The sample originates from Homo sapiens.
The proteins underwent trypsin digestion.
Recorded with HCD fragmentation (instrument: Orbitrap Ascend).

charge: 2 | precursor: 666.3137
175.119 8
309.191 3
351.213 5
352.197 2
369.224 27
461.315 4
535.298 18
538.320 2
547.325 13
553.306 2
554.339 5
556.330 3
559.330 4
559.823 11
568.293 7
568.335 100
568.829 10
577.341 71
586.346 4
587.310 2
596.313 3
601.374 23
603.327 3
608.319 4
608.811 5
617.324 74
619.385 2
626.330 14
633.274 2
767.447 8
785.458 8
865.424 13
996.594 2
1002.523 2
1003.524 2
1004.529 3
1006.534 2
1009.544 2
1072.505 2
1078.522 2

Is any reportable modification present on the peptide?
Yes, it has a TMTpro tag on the N-terminus, phosphorylation on S3 and phosphorylation on S5.

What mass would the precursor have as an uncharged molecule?
Using (m/z − 1.00728) × 2, the mass is 1330.613 Da.

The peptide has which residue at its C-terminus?
Arginine, R.

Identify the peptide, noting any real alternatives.
1. (+304.21)-RAS(+79.97)PS(+79.97)PPR (confidence 0.99)

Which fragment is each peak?
| m/z | ion |
|---|---|
| 175.119 | y1 |
| 351.213 | y3-H2O |
| 352.197 | y3-NH3 |
| 369.224 | y3 |
| 461.315 | b1 |
| 535.298 | y5-H3PO4 |
| 601.374 | b3-H3PO4 |
| 617.324 | parent-H3PO4++ |
| 633.274 | y5 |
| 865.424 | b5-H3PO4 |

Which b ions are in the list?
b1.

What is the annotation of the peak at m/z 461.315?
The identity of the m/z 461.315 peak is b1: the first residue (R), charge 1+.

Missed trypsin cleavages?
1 missed: after R1.